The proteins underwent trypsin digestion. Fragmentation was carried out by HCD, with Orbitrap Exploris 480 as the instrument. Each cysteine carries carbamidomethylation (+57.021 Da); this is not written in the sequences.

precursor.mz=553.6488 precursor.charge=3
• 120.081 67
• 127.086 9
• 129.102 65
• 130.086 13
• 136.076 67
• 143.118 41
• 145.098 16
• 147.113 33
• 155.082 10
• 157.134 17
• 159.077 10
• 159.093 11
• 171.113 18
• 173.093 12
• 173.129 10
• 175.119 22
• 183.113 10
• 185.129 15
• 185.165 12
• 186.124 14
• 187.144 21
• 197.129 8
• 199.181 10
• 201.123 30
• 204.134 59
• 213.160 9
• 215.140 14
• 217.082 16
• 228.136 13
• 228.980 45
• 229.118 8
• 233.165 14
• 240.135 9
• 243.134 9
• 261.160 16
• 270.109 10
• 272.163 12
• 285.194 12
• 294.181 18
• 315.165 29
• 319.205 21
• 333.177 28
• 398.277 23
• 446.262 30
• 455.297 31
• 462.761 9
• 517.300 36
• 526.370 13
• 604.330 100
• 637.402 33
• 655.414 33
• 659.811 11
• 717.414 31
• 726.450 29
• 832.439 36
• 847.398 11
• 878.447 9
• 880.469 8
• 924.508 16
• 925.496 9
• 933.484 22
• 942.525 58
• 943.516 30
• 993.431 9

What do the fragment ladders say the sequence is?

Precursor m/z = 553.6488, charge = 3+, neutral mass = 1657.925 Da.

Reading the y ions from the C-terminus, with water plus a proton (19.018) as the start:
y1 147.113: +128.095 = K
y2 204.134: +57.021 = G
y3 333.177: +129.043 = E
y4 446.262: +113.085 = L/I
y5 517.300: +71.038 = A
y6 604.330: +87.030 = S
y7 717.414: +113.084 = L/I
y8 832.439: +115.025 = D
y9 933.484: +101.045 = T
MH+ - last y ion: 725.45 = an open gap

The b-ion series, read from the N-terminus, with a start of 1.007 (one proton):
b2 186.124: +185.117 = a mass that would fit G + K
b3 285.194: +99.070 = V
b4 398.277: +113.083 = L/I
b5 455.297: +57.020 = G
b7 655.414: +200.117 = a mass that would fit L/I + S, or T + V
b8 726.450: +71.036 = A
b10 942.525: +216.075 = a mass that would fit D + T, or E + S

The steps fix [gap 185.117]VLG[gap 200.117]ATDLSALEGK, where a mass stands for residues that they leave open. Mass does not tell L from I, so L stands for either.

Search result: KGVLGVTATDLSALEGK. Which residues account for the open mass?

185.117 Da is KG, whose residues add up to 185.116.
200.117 Da is VT, whose residues add up to 200.116.
Its calculated mass is 1657.925 Da, and the precursor gives 1657.925.

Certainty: confident
Ion assignments: y6+ = 604.330 | y1-H2O+ = 129.102 | y2+ = 204.134 | b10+ = 942.525 | internal LG-CO = 143.118 | y5+ = 517.300 | y8+ = 832.439 | b7-H2O+ = 637.402 | b7+ = 655.414 | y1+ = 147.113 | y7+ = 717.414 | b5+ = 455.297 | internal VT = 201.123 | y4+ = 446.262 | b8+ = 726.450 | y3-H2O+ = 315.165 | y3+ = 333.177 | b4+ = 398.277 | y9+ = 933.484 | b7-H2O++ = 319.205 | internal LG = 171.113 | internal AL-CO = 157.134 | internal TD = 217.082 | internal TA-CO = 145.098 | b10-H2O+ = 924.508 | internal AL = 185.129 | b2+ = 186.124 | internal LE-CO = 215.140 | y1-NH3+ = 130.086 | internal TA = 173.093 | internal VL-CO = 185.165 | internal VTA = 272.163 | b3+ = 285.194 | internal TA-H2O = 155.082 | internal VT-CO = 173.129 | internal VT-H2O = 183.113 | internal SA = 159.077 | internal VL = 213.160 | internal LE = 243.134 | b10-H2O++ = 462.761 | b10-NH3+ = 925.496 | internal DL = 229.118